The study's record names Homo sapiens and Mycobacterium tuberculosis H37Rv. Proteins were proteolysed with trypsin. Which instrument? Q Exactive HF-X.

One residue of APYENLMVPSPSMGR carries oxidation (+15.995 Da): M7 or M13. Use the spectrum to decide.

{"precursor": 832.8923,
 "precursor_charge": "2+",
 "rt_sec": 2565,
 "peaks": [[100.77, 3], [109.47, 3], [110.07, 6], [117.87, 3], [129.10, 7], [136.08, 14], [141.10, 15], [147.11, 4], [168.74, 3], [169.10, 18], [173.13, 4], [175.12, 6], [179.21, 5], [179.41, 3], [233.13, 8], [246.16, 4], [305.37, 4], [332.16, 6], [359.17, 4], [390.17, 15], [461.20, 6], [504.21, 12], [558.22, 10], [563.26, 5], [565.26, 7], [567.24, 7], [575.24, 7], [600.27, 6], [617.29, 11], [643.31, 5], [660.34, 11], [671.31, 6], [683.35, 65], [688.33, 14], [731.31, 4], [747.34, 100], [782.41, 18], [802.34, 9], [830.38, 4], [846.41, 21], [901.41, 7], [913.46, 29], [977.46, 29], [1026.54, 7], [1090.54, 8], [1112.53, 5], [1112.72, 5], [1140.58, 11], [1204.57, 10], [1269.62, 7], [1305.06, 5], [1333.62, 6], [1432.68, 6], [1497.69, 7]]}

Evidence: y5 at 563.26, y7 at 747.34 and y8 at 846.41. Fits M13. Does not fit M7. APYENLMVPSPSM[Oxidation]GR, modified at M13.

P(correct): 99%
What each peak is:
m/z 136.08: immonium Y
m/z 141.10: a2
m/z 169.10: b2
m/z 175.12: y1
m/z 332.16: b3
m/z 359.17: int NLM
m/z 390.17: int PYE
m/z 461.20: b4
m/z 504.21: int PYEN
m/z 558.22: b5-NH3
m/z 563.26: y5
m/z 575.24: b5
m/z 617.29: int PYENL
m/z 660.34: a6
m/z 671.31: b6-NH3
m/z 683.35: y7-CH4SO
m/z 688.33: b6
m/z 747.34: y7
m/z 782.41: y8-CH4SO
m/z 802.34: b7-NH3
m/z 846.41: y8
m/z 901.41: b8-NH3
m/z 913.46: y9-CH4SO
m/z 977.46: y9
m/z 1026.54: y10-CH4SO
m/z 1090.54: y10
m/z 1140.58: y11-CH4SO
m/z 1204.57: y11
m/z 1269.62: y12-CH4SO
m/z 1333.62: y12
m/z 1432.68: y13-CH4SO